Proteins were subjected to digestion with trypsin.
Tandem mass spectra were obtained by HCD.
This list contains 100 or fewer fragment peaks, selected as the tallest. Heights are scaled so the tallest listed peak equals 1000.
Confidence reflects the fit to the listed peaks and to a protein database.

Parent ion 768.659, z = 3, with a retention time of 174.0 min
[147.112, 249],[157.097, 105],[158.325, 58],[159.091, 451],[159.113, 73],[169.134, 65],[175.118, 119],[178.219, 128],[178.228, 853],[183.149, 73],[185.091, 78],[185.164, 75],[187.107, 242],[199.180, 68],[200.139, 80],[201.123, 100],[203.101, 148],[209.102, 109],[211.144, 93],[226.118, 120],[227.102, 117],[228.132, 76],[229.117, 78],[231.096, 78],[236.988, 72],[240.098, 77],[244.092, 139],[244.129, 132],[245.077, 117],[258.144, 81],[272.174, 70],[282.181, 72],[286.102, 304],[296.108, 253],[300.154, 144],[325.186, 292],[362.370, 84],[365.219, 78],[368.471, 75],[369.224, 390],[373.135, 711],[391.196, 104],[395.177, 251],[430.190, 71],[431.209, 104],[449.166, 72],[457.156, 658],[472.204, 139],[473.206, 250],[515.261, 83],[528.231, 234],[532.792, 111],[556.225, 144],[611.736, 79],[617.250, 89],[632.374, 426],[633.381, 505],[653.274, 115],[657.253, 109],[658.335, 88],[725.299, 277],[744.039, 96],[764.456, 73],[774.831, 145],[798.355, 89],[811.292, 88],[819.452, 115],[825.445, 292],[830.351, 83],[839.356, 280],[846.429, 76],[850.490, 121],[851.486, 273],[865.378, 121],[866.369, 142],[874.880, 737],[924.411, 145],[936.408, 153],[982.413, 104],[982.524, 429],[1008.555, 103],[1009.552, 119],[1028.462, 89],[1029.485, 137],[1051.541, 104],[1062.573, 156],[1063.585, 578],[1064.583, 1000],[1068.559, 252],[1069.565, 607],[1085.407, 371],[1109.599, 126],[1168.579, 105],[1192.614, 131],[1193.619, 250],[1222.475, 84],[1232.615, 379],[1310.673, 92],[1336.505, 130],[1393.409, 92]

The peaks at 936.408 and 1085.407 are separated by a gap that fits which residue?
The separation is 148.999, consistent with cysteine (C) with methylthio (MMTS) blocking at residue mass 148.997.

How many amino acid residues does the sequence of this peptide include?
20 residues long.

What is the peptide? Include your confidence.
(-17.03)-QTEDVAEVLNHC(+45.99)ASSNWSER - 0.99

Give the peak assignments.
159.091 is W immonium, 175.118 is y1, 185.091 is a2, 300.154 is VAE internal, 391.196 is y3, 457.156 is b4, 528.231 is a5, 556.225 is b5, 611.736 is y10 2+, 725.299 is y12 2+, 774.831 is y13 2+, 830.351 is y14-H2O 2+, 839.356 is y14 2+, 865.378 is y7, 866.369 is y15-NH3 2+, 874.880 is y15 2+, 924.411 is y16 2+, 936.408 is y8, 1085.407 is y9, 1222.475 is y10, 1336.505 is y11

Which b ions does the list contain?
b4 and b5.

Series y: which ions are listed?
y1, y3, y7, y8, y9, y10, y11, y12, y13, y14, y15 and y16.